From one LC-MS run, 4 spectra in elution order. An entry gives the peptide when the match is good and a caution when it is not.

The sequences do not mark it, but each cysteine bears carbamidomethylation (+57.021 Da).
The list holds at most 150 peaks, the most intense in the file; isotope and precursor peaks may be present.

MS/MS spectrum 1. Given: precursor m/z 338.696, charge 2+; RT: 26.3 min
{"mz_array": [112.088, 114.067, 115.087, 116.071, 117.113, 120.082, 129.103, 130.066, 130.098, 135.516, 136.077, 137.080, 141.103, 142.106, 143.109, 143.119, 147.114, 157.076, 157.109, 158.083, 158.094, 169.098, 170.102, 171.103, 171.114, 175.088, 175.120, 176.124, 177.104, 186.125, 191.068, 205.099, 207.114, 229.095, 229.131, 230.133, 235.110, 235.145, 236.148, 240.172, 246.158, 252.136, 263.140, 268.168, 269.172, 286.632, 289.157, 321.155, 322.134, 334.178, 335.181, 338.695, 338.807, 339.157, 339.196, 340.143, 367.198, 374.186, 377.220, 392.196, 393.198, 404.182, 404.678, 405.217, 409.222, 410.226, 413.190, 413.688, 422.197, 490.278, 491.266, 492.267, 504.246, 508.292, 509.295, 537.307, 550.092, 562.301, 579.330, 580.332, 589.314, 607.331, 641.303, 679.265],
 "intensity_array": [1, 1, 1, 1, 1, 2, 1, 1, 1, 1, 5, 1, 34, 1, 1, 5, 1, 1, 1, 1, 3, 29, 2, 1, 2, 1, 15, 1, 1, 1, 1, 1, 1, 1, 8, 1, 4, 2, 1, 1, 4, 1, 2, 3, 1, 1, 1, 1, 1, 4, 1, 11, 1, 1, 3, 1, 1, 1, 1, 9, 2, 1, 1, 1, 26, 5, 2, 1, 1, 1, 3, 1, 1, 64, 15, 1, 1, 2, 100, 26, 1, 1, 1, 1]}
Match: PAVYAR (0.99)
Measured neutral mass: 675.377 Da
Identified fragments: 112.09 is R-NH3 immonium, 136.08 is Y immonium, 137.08 is Y immonium+i, 141.10 is a(2), 142.11 is a(2)+i, 143.11 is a(2)+2i, 143.12 is internal-AV-CO, 157.11 is y(1)-H2O, 158.09 is y(1)-NH3, 169.10 is b(2), 170.10 is b(2)+i, 171.10 is b(2)+2i, 171.11 is internal-AV, 175.12 is y(1), 176.12 is y(1)+i, 207.11 is internal-YA-CO, 229.13 is y(2)-NH3, 230.13 is y(2)-NH3+i, 235.11 is internal-YA, 235.15 is internal-VY-CO, 236.15 is internal-VY-CO+i, 240.17 is a(3), 246.16 is y(2), 263.14 is internal-VY, 268.17 is b(3), 269.17 is b(3)+i, 334.18 is internal-AVY, 335.18 is internal-AVY+i, 338.70 is p^2, 339.20 is p^2+i, 392.20 is y(3)-NH3, 393.20 is y(3)-NH3+i, 405.22 is internal-AVYA, 409.22 is y(3), 410.23 is y(3)+i, 490.28 is y(4)-H2O, 491.27 is y(4)-NH3, 492.27 is y(4)-NH3+i, 508.29 is y(4), 509.30 is y(4)+i, 562.30 is y(5)-NH3, 579.33 is y(5), 580.33 is y(5)+i

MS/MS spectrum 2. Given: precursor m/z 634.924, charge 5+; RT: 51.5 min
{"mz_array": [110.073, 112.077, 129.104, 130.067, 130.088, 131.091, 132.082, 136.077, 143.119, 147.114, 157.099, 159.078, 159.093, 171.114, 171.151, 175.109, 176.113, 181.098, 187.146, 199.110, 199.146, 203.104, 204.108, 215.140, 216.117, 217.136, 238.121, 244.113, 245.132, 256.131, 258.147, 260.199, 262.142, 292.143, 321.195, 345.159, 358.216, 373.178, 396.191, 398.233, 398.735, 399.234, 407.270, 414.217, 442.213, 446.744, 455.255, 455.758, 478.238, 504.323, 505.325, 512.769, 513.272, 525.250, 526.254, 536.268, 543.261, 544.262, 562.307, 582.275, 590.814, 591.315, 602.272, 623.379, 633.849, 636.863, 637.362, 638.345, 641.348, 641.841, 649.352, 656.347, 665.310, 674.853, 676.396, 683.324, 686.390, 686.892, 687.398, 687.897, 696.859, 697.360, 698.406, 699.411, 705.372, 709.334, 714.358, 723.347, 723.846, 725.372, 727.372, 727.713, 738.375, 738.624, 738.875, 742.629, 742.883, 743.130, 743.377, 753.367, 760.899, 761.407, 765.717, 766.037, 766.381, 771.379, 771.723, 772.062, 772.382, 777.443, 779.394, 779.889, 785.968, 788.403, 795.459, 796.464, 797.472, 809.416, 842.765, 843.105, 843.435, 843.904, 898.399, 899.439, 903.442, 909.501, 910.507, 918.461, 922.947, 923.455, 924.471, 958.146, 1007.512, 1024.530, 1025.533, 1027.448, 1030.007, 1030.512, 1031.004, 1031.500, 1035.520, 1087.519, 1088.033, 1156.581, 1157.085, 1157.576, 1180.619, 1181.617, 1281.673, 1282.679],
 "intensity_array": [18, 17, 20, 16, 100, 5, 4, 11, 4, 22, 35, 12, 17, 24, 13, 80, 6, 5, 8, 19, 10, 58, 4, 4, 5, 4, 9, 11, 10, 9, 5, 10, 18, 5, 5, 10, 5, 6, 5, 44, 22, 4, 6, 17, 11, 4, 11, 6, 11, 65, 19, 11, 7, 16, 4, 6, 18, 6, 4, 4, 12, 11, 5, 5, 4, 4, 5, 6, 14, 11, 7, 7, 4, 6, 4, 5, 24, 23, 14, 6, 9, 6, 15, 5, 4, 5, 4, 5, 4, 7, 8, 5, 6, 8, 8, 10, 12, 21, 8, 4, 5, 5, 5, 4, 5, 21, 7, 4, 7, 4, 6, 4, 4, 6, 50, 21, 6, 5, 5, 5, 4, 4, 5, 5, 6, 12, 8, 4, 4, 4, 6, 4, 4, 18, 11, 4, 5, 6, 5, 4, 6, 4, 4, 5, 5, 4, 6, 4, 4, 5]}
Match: RNKVTPN(+0.98)GYTLDQCIQTGVDNPGHPFIK (0.75); RN(+0.98)KVTPNGYTLDQCIQTGVDNPGHPFIK (0.10); RNKVTPNGYTLDQ(+0.98)CIQTGVDNPGHPFIK (0.10)
The site of the modification is ambiguous.
Organism: Homo sapiens
Measured neutral mass: 3169.584 Da
Identified fragments, assuming the first: 110.07 is H immonium, 129.10 is y(1)-H2O, 130.09 is y(1)-NH3, 131.09 is y(1)-NH3+i, 136.08 is Y immonium, 147.11 is y(1), 258.15 is internal-TGV, 260.20 is y(2), 292.14 is internal-PGH, 321.20 is y(5)^2, 358.22 is internal-PFI, 373.18 is internal-TGVD, 398.23 is y(7)^2, 398.74 is y(7)^2+i, 399.23 is y(7)^2+2i, 407.27 is y(3), 446.74 is y(8)-NH3^2, 455.26 is y(8)^2, 455.76 is y(8)^2+i, 504.32 is y(4), 505.33 is y(4)+i, 512.77 is y(9)^2, 513.27 is y(9)^2+i, 536.27 is internal-PGHPF, 562.31 is y(10)^2, 590.81 is y(11)^2, 591.32 is y(11)^2+i, 649.35 is internal-PGHPFI, 696.86 is y(13)-NH3^2, 697.36 is y(13)-NH3^2+i, 698.41 is y(6), 699.41 is y(6)+i, 705.37 is y(13)^2, 795.46 is y(7), 796.46 is y(7)+i, 797.47 is y(7)+2i, 909.50 is y(8), 910.51 is y(8)+i, 1007.51 is y(9)-NH3, 1024.53 is y(9), 1025.53 is y(9)+i, 1180.62 is y(11), 1181.62 is y(11)+i, 1281.67 is y(12), 1282.68 is y(12)+i

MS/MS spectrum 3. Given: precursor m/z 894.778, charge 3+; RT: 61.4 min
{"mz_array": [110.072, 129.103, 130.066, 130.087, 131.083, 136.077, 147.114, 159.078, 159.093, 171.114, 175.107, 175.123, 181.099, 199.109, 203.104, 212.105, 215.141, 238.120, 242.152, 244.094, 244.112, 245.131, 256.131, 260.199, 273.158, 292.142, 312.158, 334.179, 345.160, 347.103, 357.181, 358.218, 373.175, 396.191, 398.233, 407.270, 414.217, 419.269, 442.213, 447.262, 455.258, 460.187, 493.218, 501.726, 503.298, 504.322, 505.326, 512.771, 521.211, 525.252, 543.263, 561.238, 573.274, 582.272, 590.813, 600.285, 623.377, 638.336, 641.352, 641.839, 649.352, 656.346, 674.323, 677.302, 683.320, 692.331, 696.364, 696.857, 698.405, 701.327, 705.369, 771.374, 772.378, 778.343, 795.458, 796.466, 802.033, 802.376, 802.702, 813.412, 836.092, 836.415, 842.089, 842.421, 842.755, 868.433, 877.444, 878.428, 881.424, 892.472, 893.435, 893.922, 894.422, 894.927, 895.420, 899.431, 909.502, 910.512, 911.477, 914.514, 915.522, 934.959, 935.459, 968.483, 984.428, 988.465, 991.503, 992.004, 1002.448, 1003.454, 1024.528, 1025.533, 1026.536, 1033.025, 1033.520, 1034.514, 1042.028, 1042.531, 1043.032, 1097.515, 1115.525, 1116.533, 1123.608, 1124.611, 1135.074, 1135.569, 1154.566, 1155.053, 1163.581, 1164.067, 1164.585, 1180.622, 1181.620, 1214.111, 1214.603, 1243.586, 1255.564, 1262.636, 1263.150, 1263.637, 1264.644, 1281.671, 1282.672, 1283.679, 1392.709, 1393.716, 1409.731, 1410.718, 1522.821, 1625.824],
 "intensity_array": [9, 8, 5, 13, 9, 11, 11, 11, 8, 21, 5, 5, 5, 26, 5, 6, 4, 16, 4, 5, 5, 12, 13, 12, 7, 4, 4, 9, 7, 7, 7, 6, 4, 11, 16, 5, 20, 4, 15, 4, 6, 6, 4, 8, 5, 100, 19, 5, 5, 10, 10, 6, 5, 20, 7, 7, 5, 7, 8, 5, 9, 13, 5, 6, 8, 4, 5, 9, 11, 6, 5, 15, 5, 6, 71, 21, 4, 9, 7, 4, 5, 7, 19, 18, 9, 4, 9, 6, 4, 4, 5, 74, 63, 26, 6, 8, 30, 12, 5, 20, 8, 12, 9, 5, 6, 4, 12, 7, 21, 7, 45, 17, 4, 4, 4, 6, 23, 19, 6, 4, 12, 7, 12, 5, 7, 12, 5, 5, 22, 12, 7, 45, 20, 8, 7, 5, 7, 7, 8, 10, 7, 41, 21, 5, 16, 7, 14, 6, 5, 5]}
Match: TPTGWTLDQCIQTGVDNPGHPFIK (0.90)
Organism: Homo sapiens
Measured neutral mass: 2681.312 Da
Identified fragments: 110.07 is H immonium, 129.10 is y(1)-H2O, 130.09 is y(1)-NH3, 131.08 is internal-TG-CO, 147.11 is y(1), 159.08 is internal-TG, 159.09 is W immonium, 171.11 is a(2), 181.10 is b(2)-H2O, 199.11 is b(2), 212.11 is internal-NP, 215.14 is internal-TL, 238.12 is internal-PTG-H2O, 242.15 is internal-IQ, 244.09 is internal-DQ, 244.11 is internal-GW, 245.13 is internal-PF, 256.13 is internal-PTG, 260.20 is y(2), 292.14 is internal-PGH, 345.16 is internal-TGW, 357.18 is b(4), 358.22 is internal-PFI, 373.18 is internal-TGVD, 398.23 is y(7)^2, 407.27 is y(3), 442.21 is internal-PTGW, 455.26 is y(8)^2, 504.32 is y(4), 505.33 is y(4)+i, 512.77 is y(9)^2, 525.25 is b(5)-H2O, 543.26 is b(5), 590.81 is y(11)^2, 649.35 is internal-PGHPFI, 656.35 is internal-PTGWTL, 696.36 is y(13)-H2O^2, 696.86 is y(13)-NH3^2, 698.41 is y(6), 705.37 is y(13)^2, 795.46 is y(7), 796.47 is y(7)+i, 892.47 is y(8)-NH3, 909.50 is y(8), 910.51 is y(8)+i, 1024.53 is y(9), 1025.53 is y(9)+i, 1026.54 is y(9)+2i, 1123.61 is y(10), 1124.61 is y(10)+i, 1154.57 is y(20)-H2O^2, 1163.58 is y(20)^2, 1180.62 is y(11), 1181.62 is y(11)+i, 1281.67 is y(12), 1282.67 is y(12)+i, 1283.68 is y(12)+2i, 1392.71 is y(13)-NH3, 1393.72 is y(13)-NH3+i, 1409.73 is y(13), 1522.82 is y(14)

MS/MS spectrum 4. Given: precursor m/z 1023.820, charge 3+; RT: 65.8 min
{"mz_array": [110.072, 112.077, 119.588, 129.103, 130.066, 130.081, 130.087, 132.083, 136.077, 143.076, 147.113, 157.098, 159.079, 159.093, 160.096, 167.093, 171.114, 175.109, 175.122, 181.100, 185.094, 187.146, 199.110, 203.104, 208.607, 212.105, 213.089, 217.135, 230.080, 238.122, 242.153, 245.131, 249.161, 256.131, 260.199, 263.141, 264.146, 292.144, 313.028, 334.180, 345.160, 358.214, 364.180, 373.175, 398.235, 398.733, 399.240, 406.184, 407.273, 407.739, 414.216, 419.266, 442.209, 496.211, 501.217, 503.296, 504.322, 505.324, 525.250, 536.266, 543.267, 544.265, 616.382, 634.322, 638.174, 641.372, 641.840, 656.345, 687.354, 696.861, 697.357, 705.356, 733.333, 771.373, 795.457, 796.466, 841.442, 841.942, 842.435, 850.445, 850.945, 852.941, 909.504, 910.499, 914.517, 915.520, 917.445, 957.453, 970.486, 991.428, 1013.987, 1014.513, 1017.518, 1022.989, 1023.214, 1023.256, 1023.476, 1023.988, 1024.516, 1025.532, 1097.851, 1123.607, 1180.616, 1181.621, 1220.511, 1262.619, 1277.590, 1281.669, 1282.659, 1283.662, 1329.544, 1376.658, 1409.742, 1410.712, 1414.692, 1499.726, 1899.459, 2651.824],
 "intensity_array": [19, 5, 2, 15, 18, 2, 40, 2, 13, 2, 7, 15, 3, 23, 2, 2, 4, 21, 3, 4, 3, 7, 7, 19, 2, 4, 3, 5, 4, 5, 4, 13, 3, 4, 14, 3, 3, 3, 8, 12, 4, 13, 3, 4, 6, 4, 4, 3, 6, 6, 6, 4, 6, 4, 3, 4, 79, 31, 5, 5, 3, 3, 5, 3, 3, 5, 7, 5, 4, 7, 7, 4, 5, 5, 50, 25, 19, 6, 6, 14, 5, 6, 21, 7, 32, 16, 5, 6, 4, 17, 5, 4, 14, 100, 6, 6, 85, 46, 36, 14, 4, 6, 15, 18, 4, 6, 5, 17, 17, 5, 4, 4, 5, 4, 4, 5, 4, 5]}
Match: (+43.01)-DKTTPTGWTLDQCIQTGVDNPGHPFIK (0.90)
Organism: Homo sapiens
Measured neutral mass: 3068.438 Da
Identified fragments: 110.07 is H immonium, 129.10 is y(1)-H2O, 130.09 is y(1)-NH3, 147.11 is y(1), 159.09 is W immonium, 160.10 is W immonium+i, 238.12 is internal-PTG-H2O, 256.13 is internal-PTG, 260.20 is y(2), 292.14 is internal-PGH, 345.16 is internal-TGW, 358.21 is internal-PFI, 373.18 is internal-TGVD, 398.24 is y(7)^2, 398.73 is y(7)^2+i, 406.18 is internal-NPGH, 407.27 is y(3), 442.21 is internal-PTGW, 504.32 is y(4), 505.32 is y(4)+i, 536.27 is internal-PGHPF, 641.37 is y(5), 656.35 is internal-PTGWTL, 696.86 is y(13)-NH3^2, 697.36 is y(13)-NH3^2+i, 705.36 is y(13)^2, 795.46 is y(7), 796.47 is y(7)+i, 909.50 is y(8), 910.50 is y(8)+i, 1123.61 is y(10), 1180.62 is y(11), 1181.62 is y(11)+i, 1281.67 is y(12), 1409.74 is y(13)

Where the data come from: The sample was prepared from Homo sapiens. Fragmentation type: HCD.